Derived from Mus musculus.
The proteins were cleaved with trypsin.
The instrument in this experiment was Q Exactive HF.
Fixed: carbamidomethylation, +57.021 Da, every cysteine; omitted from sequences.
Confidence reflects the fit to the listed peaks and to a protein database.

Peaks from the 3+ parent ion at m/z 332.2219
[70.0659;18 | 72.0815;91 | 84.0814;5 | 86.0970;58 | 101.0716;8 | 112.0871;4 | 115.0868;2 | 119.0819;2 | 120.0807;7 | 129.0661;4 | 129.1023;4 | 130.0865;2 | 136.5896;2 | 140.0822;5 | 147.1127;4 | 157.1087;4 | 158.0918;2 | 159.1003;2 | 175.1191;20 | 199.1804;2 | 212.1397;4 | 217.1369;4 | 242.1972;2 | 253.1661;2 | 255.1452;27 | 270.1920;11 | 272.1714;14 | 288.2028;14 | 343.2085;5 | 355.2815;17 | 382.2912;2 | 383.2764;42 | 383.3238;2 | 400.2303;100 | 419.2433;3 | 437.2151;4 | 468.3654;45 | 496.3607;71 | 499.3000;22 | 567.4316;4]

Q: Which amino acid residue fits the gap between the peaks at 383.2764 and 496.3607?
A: The spacing of 113.0843 matches leucine or isoleucine (L/I), whose residue mass is 113.0841.

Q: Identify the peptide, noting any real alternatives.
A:
1. RLLLVGAPR [99%]

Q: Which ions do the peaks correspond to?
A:
  70.0659 imm(P)
  72.0815 imm(V)
  86.0970 imm(L/I)
  101.0716 GA-CO internal
  112.0871 imm(R-NH3)
  129.0661 GA internal
  136.5896 y(2)++
  157.1087 y(1)-H2O
  158.0918 y(1)-NH3
  175.1191 y(1)
  242.1972 a(2)
  253.1661 b(2)-NH3
  255.1452 y(2)-NH3
  270.1920 b(2)
  272.1714 y(2)
  343.2085 y(3)
  355.2815 a(3)
  383.2764 b(3)
  400.2303 y(4)
  468.3654 a(4)
  496.3607 b(4)
  499.3000 y(5)

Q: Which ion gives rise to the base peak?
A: At m/z 400.2303: y(4), corresponding to the last 4 residues (GAPR), charge 1+.

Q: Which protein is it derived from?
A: Integrin alpha-6 (Itga6, Q61739), residues 60 to 68.

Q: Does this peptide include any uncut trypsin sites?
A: Missed sites: 1, after R1.

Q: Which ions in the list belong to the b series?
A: b2, b3 and b4.